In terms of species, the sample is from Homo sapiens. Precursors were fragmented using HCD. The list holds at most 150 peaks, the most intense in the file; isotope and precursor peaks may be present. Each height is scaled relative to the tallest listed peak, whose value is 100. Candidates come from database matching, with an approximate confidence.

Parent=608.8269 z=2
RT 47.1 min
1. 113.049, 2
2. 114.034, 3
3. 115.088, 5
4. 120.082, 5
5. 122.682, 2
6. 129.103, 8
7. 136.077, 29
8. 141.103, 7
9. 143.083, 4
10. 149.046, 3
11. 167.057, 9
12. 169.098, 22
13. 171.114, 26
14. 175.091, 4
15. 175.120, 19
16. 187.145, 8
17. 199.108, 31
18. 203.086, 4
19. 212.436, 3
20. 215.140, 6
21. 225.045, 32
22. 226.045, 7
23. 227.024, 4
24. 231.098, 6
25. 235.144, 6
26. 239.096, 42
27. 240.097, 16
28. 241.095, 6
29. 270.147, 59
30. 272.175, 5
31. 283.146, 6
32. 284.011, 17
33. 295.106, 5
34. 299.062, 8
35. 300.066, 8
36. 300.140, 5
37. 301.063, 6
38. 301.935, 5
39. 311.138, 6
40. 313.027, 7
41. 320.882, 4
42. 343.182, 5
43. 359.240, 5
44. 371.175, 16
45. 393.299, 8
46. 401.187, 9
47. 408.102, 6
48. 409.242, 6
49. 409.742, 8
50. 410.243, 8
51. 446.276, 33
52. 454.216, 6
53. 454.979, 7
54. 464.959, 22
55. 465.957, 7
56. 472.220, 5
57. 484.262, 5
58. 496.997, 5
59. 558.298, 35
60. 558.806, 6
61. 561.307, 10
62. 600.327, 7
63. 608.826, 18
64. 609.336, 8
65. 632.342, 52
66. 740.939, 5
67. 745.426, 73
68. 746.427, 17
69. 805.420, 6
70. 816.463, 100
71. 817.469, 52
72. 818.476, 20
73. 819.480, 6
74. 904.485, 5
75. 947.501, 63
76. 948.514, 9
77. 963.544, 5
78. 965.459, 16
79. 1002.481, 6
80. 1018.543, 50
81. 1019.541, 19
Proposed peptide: TPAMALADSAIR
Chance of being right: 0.99
Formula: C51H89N15O17S
Share of listed intensity explained: 64%
From protein: Insulin receptor substrate 4 (IRS4, O14654)
Organism: Homo sapiens
Precursor neutral mass: 1215.639 Da
Peak annotations: 175.120 y1, 359.240 y3, 446.276 y4, 561.307 y5, 632.342 y6, 745.426 y7, 816.463 y8, 947.501 y9, 1018.543 y10, 558.298 y11^2, 199.108 b2, 270.147 b3, 401.187 b4, 472.220 b5, 454.216 b5-H2O, 171.114 a2, 608.826 parent^2, 141.103 PA-CO internal, 169.098 PA internal, 175.091 AM-CO internal, 203.086 AM internal, 300.140 PAM internal, 371.175 PAMA internal, 484.262 PAMAL internal, 746.427 y7 iso1, 817.469 y8 iso1, 818.476 y8 iso2, 819.480 y8 iso3, 1019.541 y10 iso1